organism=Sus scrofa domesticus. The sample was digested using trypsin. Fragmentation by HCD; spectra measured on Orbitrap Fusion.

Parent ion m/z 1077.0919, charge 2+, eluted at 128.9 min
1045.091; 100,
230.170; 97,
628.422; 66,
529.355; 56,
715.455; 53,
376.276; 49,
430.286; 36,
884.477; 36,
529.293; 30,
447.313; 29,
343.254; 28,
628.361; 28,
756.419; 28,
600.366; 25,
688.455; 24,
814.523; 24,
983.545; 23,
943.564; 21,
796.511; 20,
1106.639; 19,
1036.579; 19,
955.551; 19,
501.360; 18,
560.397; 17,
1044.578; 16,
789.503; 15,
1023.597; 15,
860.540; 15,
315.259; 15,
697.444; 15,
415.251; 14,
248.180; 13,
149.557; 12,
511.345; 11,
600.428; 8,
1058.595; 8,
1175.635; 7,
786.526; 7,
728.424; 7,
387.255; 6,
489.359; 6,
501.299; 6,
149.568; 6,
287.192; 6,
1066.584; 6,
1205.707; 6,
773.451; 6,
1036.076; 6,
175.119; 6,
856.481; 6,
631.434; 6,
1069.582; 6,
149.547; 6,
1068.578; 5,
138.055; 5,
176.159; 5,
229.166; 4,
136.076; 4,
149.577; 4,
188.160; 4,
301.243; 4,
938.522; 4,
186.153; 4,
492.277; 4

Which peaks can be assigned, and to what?
- 136.076: immonium Y
- 230.170: cleaved tag
- 287.192: b1
- 376.276: y1
- 387.255: a2
- 415.251: b2
- 430.286: y2-NH3
- 447.313: y2
- 501.299: a3
- 529.293: b3
- 560.397: y3
- 600.366: a4
- 628.361: b4
- 631.434: y4
- 688.455: y5
- 728.424: a5
- 756.419: b5
- 789.503: y6
- 856.481: a6
- 860.540: y7
- 884.477: b6
- 955.551: a7
- 983.545: b7
- 1023.597: y8
- 1045.091: p-CH4SO²⁺
- 1066.584: b8-CH4SO
- 1068.578: p-NH3²⁺
- 1106.639: y9-CH4SO
- 1205.707: y10-CH4SO

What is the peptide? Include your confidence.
{"(tmt)-GQNVQQVM(ox)YATGALAK(tmt)": "99%"}